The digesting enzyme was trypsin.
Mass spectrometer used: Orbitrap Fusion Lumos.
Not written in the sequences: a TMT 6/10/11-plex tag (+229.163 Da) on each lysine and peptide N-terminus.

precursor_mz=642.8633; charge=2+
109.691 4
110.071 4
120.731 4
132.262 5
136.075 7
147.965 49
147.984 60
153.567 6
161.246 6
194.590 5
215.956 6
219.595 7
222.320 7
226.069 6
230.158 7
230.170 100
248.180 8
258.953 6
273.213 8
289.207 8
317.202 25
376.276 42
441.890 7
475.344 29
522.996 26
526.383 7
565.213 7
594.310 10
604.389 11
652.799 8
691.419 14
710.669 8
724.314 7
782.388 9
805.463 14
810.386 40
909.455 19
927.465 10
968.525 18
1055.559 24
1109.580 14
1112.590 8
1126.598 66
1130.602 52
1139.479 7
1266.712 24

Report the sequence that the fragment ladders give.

Precursor record: m/z 642.8633 | charge 2+ | neutral mass 1283.712 Da.

y series, C-terminal residue first, counted from water plus a proton (19.018):
y1 376.276: +357.258 = K(+229.16)
y2 475.344: +99.068 = V
y3 604.389: +129.045 = E
y4 691.419: +87.030 = S
y5 805.463: +114.044 = N
y6 968.525: +163.062 = Y
What remains between the final y ion and the whole peptide (MH+)? 316.19 = S with the terminal +229.16

b fragments, read from the N-terminus, starting with one proton (1.007):
b1 317.202: +316.195 = S with the terminal +229.16
b3 594.310: +277.108 = a mass that would fit N + Y
b5 810.386: +216.076 = a mass that would fit C + L/I, or D + T, or E + S
b6 909.455: +99.069 = V
Last b ion to MH+ minus water: 357.25 = K(+229.16)

Peptide: SYNSEVK | calculated mass: 1283.713 Da.

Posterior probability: 99%
Peaks accounted for: 376.276 = y1, 475.344 = y2, 604.389 = y3, 691.419 = y4, 805.463 = y5, 968.525 = y6, 317.202 = b1, 594.310 = b3, 810.386 = b5, 909.455 = b6, 289.207 = a1, 782.388 = a5, 136.075 = Imm-Y, 230.170 = whole tag